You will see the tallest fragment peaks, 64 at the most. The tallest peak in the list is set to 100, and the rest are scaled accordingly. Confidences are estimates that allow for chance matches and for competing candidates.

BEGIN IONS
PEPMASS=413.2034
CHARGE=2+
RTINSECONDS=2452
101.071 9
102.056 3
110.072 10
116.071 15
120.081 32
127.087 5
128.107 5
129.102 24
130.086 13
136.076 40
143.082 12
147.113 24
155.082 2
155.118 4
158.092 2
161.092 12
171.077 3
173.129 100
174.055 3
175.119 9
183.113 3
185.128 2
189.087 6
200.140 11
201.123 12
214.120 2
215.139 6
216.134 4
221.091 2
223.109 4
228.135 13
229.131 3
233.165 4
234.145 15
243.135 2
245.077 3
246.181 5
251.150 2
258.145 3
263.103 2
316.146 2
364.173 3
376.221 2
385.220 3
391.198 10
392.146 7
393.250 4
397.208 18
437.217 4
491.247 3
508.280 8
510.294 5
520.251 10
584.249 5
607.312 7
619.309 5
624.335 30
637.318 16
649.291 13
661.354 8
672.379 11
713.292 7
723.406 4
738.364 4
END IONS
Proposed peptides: {"STEDFVK": "99%"}
Elemental formula: C36H56N8O14; Calculated mass: 824.3916 Da; Error: +0.8 ppm; Explained intensity: 28%; Bond coverage: 6 of 6; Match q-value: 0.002; Neutral mass: 824.392 Da; Residues the ladder does not order: none
Peak assignments:
  147.113 y1
  246.181 y2
  393.250 y3
  508.280 y4
  637.318 y5
  738.364 y6
  189.087 b2
  129.102 y1-H2O
  130.086 y1-NH3
  376.221 y3-NH3
  491.247 y4-NH3
  619.309 y5-H2O
  171.077 b2-H2O
  161.092 a2
  392.146 internal EDF
  102.056 Imm-E
  120.081 Imm-F

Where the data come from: Digested with trypsin. For these spectra the fragmentation method was HCD.